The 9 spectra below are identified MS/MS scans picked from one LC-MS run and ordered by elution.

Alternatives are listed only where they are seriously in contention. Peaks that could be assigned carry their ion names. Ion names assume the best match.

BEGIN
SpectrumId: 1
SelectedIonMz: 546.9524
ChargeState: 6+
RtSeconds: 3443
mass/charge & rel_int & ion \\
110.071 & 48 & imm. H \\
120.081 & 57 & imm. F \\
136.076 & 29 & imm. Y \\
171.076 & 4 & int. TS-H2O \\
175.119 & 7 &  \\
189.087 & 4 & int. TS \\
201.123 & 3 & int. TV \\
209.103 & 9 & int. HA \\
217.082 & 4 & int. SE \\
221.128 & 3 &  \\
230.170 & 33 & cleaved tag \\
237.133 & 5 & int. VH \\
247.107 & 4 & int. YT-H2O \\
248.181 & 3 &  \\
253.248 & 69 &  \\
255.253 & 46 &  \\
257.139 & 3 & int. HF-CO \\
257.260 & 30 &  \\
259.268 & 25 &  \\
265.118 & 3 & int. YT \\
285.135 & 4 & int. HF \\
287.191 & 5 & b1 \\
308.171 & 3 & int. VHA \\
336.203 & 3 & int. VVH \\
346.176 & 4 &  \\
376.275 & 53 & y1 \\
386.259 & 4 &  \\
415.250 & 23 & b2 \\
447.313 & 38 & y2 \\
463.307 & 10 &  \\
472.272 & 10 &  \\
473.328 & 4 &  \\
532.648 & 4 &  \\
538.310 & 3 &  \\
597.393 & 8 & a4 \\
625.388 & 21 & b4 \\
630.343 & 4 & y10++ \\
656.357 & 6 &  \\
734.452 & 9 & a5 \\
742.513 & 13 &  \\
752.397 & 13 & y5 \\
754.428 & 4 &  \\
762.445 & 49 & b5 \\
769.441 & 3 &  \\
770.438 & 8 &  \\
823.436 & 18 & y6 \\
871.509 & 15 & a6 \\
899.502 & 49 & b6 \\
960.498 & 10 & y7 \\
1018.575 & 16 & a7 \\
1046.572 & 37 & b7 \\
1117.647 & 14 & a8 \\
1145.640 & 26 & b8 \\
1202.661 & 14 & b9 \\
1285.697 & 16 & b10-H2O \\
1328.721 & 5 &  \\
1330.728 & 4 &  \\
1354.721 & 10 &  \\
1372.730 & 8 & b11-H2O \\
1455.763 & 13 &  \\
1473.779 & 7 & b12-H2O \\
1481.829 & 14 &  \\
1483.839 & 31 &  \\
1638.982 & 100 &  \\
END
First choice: [+229.1629]-GQPIHHFVGTSTFSEYTVVHAGC[+45.9877]VAK[+229.1629] [good]

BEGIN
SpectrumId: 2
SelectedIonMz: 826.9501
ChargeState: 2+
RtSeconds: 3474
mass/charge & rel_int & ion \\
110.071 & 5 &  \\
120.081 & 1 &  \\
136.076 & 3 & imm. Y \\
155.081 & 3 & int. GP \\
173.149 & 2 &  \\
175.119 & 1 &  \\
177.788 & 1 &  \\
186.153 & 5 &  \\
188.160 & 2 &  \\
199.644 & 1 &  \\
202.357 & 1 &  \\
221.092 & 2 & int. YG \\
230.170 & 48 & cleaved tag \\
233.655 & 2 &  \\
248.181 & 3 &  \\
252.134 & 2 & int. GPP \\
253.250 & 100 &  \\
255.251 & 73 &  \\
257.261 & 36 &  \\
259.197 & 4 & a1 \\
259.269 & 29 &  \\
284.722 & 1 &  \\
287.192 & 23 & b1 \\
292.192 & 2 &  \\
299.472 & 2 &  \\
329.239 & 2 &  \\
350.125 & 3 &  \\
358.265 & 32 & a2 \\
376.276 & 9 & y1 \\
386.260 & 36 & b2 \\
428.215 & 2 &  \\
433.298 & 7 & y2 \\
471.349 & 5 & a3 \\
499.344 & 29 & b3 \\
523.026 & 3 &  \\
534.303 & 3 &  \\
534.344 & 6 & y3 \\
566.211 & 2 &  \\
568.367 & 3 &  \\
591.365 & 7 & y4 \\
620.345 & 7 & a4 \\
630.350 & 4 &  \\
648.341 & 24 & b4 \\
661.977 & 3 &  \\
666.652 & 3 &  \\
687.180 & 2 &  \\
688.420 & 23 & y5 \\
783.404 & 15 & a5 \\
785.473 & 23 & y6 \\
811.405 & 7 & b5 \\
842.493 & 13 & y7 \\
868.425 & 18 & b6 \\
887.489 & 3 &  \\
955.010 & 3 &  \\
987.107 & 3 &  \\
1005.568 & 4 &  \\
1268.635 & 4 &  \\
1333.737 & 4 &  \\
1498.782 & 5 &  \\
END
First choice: [+229.1629]-GVLC[+45.9877]YGPPGTGK[+229.1629] [good]

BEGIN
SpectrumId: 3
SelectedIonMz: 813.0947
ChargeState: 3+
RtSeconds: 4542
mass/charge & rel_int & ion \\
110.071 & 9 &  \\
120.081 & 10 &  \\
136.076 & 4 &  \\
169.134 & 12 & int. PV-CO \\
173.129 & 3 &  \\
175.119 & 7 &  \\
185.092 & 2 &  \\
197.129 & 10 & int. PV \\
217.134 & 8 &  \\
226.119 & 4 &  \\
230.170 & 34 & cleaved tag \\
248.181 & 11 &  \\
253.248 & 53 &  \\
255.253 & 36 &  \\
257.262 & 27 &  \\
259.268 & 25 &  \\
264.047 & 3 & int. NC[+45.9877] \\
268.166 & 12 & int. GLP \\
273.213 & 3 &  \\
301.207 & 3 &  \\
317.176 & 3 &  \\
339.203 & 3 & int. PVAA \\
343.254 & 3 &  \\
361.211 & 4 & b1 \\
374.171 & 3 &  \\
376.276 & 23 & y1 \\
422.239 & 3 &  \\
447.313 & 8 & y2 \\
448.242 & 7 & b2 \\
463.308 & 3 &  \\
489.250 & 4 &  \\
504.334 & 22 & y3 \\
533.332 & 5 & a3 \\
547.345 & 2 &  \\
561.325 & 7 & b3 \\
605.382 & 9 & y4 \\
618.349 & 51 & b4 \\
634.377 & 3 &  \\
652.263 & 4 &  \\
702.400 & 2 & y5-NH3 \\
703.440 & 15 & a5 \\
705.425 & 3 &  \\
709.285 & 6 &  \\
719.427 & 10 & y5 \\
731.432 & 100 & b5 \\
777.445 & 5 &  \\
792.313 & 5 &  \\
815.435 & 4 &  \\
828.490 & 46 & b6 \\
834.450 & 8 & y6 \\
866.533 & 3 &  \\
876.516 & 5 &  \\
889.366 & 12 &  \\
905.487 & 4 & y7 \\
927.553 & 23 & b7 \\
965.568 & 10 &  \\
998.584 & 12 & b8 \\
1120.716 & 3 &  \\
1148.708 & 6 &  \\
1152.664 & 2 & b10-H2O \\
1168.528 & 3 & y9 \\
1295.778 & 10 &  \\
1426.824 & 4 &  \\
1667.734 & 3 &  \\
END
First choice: [+229.1629]-MSLGLPVAATVNC[+45.9877]ADNTGAK[+229.1629] [good]

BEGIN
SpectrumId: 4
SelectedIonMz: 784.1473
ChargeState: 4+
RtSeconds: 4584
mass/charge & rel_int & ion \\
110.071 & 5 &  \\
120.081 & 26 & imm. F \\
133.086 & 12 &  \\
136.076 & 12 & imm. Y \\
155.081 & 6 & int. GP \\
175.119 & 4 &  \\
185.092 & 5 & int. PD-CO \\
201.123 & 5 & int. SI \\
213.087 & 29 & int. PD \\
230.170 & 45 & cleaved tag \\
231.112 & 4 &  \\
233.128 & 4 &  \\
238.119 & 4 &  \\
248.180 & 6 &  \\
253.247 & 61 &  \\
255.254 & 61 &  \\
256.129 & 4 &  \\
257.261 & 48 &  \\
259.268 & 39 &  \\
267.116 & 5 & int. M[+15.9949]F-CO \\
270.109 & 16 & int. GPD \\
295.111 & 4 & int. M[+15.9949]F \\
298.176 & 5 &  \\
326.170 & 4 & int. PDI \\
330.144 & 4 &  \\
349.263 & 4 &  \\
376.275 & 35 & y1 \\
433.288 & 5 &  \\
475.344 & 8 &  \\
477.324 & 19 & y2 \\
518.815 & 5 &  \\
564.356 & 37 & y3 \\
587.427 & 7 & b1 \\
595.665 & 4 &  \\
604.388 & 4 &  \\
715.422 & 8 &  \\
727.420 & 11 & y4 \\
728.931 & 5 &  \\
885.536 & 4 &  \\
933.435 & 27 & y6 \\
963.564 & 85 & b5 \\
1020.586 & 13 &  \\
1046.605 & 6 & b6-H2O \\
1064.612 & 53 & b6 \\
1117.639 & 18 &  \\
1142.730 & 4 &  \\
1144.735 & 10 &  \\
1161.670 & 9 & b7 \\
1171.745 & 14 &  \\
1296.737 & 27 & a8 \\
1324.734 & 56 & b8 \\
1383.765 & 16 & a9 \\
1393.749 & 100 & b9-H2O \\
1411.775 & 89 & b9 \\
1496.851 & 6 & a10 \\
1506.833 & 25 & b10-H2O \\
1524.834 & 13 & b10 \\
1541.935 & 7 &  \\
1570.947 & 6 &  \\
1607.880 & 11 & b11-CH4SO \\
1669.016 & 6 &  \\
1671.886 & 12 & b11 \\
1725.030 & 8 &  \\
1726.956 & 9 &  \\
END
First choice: [+229.1629]-K[+229.1629]FGGDTPYSIM[+15.9949]FGPDIC[+45.9877]GYSTK[+229.1629] [good]

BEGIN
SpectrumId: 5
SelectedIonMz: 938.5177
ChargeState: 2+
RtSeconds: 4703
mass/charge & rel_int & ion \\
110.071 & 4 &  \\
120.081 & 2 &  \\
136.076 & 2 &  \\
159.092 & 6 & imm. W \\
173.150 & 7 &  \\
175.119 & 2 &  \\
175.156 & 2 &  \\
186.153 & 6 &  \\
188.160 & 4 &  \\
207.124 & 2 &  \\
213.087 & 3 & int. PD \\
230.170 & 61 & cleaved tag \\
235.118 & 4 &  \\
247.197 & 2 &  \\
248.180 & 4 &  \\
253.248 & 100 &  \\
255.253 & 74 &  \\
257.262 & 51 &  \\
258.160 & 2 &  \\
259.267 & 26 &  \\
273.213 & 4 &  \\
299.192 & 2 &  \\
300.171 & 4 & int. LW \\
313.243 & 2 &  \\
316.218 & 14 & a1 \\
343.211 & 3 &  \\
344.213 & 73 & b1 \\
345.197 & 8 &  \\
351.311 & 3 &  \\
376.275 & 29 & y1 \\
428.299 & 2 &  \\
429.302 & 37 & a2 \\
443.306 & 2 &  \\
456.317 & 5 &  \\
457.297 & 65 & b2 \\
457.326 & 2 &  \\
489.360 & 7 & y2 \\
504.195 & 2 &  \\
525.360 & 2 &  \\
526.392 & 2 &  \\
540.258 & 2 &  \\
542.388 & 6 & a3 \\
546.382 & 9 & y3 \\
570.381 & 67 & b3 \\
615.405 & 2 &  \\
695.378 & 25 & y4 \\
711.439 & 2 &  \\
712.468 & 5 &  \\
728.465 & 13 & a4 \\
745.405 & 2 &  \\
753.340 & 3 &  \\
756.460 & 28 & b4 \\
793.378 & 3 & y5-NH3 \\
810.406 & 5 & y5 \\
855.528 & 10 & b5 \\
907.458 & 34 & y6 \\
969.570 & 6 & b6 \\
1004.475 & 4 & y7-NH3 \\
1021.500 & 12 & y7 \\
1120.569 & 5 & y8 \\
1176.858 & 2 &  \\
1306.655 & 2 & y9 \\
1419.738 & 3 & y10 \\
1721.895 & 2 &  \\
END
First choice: [+229.1629]-NILWVNPDC[+45.9877]GLK[+229.1629] [good]

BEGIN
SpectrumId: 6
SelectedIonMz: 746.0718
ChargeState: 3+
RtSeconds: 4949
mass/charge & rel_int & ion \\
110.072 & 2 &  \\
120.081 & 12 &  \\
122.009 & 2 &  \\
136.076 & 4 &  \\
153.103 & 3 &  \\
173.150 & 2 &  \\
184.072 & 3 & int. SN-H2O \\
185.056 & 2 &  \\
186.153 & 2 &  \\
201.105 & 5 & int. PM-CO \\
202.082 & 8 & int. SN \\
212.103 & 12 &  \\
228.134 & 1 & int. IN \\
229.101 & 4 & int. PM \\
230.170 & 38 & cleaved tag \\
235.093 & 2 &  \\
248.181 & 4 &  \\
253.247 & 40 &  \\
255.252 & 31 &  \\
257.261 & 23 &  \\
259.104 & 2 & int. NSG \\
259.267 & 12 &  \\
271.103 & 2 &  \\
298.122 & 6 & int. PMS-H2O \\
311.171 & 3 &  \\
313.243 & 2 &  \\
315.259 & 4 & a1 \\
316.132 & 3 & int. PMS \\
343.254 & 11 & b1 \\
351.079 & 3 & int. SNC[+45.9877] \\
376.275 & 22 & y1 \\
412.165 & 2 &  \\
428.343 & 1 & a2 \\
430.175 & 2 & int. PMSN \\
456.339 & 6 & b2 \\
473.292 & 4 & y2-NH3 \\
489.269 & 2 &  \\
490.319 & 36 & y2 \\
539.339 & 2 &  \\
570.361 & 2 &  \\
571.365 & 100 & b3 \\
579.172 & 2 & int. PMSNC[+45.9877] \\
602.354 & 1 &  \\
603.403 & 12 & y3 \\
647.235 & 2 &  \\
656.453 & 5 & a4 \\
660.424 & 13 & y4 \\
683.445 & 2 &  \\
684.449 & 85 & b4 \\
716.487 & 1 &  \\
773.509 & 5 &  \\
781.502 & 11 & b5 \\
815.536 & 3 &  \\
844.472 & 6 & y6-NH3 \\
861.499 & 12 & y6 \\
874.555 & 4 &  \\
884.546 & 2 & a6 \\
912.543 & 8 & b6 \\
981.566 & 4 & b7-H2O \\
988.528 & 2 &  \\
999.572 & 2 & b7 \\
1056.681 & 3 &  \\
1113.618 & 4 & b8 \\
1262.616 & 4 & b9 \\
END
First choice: [+229.1629]-LIDIPMSNC[+45.9877]INSGINK[+229.1629] [good]

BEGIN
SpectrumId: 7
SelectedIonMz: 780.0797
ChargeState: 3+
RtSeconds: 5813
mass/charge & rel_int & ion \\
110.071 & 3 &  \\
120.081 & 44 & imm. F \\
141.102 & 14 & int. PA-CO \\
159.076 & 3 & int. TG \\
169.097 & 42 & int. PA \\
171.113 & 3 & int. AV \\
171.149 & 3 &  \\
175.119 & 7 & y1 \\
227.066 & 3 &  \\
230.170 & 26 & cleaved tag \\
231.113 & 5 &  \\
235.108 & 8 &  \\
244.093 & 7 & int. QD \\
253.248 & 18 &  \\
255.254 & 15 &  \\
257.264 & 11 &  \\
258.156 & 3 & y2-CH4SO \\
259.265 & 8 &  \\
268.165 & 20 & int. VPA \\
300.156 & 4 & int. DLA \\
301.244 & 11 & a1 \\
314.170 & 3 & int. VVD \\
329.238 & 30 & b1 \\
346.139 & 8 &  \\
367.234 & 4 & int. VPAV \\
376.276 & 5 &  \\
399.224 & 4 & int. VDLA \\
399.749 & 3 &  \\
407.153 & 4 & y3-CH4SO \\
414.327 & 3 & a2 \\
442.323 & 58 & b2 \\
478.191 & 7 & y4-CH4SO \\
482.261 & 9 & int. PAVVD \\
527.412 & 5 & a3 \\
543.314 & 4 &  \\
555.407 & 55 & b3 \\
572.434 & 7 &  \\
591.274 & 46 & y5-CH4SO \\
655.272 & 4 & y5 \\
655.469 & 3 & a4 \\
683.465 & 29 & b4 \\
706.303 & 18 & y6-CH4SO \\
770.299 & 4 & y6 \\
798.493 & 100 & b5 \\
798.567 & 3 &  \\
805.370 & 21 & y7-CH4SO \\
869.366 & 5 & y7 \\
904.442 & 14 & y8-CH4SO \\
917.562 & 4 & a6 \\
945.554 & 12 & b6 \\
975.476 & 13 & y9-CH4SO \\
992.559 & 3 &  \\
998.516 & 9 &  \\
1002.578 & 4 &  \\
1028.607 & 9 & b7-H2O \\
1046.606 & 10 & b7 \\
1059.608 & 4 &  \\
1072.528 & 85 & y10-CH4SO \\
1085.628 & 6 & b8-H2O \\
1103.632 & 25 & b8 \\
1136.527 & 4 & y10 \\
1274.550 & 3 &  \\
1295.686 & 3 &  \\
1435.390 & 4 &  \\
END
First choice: [+229.1629]-VLLQDFTGVPAVVDLAC[+45.9877]M[+15.9949]R [good]

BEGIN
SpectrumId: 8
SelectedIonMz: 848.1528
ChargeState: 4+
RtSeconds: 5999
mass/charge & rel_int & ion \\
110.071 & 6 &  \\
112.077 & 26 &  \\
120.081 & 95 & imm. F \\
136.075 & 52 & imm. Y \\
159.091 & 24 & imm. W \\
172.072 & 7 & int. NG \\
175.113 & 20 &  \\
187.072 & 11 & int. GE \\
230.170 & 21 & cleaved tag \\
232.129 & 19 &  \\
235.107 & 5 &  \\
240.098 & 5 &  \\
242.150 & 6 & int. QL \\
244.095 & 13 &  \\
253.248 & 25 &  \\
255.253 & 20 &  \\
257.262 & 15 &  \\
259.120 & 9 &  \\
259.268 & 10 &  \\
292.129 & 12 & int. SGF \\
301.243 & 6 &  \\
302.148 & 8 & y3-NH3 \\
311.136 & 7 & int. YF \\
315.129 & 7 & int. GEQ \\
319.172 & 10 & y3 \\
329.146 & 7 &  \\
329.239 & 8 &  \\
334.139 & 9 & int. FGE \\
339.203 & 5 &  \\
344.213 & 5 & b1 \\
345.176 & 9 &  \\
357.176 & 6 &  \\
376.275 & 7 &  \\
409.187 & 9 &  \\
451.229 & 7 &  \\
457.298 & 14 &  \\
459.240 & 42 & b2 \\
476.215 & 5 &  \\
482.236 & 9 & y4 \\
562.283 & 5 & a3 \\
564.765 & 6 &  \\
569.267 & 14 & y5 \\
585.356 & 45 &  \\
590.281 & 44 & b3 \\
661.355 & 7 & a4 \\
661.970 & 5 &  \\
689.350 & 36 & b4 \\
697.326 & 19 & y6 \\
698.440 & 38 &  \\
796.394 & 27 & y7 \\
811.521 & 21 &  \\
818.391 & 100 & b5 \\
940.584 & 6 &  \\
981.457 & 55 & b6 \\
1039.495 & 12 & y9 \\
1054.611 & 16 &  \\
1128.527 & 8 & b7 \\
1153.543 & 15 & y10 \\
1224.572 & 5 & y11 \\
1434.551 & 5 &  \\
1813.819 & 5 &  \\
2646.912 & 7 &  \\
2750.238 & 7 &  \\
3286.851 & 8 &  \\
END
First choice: (tmt)-NDMVEYFGEQLSGFAFTANGWVQSYGSR [firm]

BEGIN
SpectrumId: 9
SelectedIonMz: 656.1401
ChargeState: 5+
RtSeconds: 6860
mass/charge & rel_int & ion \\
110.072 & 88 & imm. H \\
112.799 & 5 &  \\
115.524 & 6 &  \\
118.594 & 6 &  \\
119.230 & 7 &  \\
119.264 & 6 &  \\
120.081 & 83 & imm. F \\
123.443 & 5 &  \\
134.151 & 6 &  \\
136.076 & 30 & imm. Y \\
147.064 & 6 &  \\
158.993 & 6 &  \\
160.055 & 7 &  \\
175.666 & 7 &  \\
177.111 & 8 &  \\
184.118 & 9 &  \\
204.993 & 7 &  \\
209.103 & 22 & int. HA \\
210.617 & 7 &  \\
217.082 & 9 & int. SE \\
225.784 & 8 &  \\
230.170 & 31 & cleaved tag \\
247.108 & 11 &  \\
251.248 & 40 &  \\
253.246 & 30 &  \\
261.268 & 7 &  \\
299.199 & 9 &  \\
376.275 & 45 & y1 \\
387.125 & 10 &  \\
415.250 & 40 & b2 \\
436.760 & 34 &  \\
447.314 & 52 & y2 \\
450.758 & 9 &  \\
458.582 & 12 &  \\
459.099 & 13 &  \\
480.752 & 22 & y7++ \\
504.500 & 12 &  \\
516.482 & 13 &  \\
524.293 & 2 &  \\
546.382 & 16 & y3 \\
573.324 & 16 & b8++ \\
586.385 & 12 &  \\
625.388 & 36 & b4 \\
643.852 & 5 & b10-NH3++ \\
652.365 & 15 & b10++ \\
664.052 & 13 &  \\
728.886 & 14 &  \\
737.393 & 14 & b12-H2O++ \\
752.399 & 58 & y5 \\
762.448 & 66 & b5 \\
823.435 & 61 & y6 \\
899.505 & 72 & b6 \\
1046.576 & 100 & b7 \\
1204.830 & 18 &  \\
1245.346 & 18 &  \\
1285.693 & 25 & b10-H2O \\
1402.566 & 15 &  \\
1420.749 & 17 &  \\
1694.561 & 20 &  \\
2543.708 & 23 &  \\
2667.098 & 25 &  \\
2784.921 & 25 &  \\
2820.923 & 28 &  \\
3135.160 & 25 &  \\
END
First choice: [+229.1629]-GQPIHHFVGTSTFSEYTVVHAGC[+45.9877]VAK[+229.1629] [good]

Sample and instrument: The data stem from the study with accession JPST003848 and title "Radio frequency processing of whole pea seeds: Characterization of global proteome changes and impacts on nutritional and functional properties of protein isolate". The biological material was derived from Lathyrus oleraceus subsp. oleraceus. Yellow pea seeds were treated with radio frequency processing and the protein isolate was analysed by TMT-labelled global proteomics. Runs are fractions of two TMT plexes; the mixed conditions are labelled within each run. Sample conditions: material: seed protein isolate. Enzymatic digestion was performed using trypsin. Acquisition instrument: Q Exactive.